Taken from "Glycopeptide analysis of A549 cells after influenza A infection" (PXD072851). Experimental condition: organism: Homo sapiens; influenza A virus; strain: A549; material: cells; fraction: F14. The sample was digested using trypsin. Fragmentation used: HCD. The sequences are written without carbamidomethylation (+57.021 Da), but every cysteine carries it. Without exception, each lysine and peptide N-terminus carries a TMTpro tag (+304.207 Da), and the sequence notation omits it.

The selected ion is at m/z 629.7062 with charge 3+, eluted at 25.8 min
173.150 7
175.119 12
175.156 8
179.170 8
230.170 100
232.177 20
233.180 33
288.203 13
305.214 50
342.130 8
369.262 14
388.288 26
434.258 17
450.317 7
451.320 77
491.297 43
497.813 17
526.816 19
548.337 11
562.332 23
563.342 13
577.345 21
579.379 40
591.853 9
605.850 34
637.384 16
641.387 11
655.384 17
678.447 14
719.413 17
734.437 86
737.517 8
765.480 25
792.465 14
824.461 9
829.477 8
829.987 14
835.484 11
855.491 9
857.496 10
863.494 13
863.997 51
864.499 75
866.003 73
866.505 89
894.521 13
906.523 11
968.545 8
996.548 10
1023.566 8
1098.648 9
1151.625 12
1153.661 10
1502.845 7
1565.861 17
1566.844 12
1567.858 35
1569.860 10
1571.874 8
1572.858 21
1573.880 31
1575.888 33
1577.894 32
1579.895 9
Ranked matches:
  EKDATPGEK [near certain]
Mods: only the fixed ones | Elemental formula: C64[13C]21H142N14[15N]6O26 | Precursor mass error: +2.0 ppm | Share of listed intensity explained: 24% | Bond coverage: 6 of 8 | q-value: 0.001 | Protein: DNA excision repair protein ERCC-6-like (ERCC6L, Q2NKX8) | Residues: 299-307 | Stretches of unproven order: K2-D3, G7-E8
Peaks accounted for:
m/z 305.214: whole tag
m/z 434.258: b1+
m/z 451.320: y1+
m/z 491.297: b3++
m/z 526.816: b4++
m/z 563.342: y2-NH3+
m/z 577.345: b5++
m/z 637.384: y3+
m/z 734.437: y4+
m/z 835.484: y5+
m/z 906.523: y6+